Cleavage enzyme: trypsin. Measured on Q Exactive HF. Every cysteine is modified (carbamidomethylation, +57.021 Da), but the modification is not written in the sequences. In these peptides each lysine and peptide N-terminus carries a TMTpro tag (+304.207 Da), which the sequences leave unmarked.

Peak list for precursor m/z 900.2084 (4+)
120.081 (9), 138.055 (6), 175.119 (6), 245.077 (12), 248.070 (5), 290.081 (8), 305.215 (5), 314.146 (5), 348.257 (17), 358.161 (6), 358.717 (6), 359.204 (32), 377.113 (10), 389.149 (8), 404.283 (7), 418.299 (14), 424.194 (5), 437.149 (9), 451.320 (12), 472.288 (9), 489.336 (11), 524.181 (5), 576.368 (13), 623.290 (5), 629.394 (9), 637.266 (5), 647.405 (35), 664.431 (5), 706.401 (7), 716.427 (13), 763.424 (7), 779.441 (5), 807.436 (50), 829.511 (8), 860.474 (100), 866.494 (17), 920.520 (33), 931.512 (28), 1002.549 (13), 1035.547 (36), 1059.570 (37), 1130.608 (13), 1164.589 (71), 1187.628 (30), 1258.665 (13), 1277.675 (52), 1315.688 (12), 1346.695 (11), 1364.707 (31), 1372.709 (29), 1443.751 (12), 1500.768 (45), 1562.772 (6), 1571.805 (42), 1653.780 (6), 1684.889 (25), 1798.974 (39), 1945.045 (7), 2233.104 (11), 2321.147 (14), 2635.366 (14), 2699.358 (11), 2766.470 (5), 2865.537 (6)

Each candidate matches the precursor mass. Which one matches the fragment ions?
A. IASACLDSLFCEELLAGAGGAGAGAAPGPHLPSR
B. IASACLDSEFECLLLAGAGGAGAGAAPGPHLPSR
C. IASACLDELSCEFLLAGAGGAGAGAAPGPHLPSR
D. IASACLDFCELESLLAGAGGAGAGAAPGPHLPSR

IASACLDELSCEFLLAGAGGAGAGAAPGPHLPSR, labeled C. The b and y ions that match come to 25 for A, 25 for B, 31 for C and 25 for D.

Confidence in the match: confident
Ions assigned: {"860.47": "y8+", "1164.59": "b8+", "1277.68": "b9+", "807.44": "b5+", "1500.77": "y18+", "1571.81": "y19+", "1059.57": "y11+", "1035.55": "b7+", "647.41": "b4+", "920.52": "b6+", "359.20": "y3+", "1364.71": "b10+", "1187.63": "y13+", "1372.71": "y16+", "931.51": "y9+", "1684.89": "y20+", "418.30": "b1+", "2321.15": "y25+", "576.37": "b3+", "1258.67": "y14+", "1130.61": "y12+", "1002.55": "y10+", "245.08": "DE internal", "1315.69": "y15+", "1443.75": "y17+", "489.34": "b2+", "1346.70": "b10-H2O+", "377.11": "SCE internal", "437.15": "CEF internal", "629.39": "b4-H2O+", "472.29": "y4+", "120.08": "imm(F)", "290.08": "CE internal", "389.15": "CLD internal", "706.40": "y6+", "1945.05": "y22+", "763.42": "y7+", "1653.78": "b12+", "358.16": "LDE internal", "175.12": "y1+", "248.07": "SC internal", "779.44": "a5+", "305.22": "intact tag", "524.18": "SCEF internal"}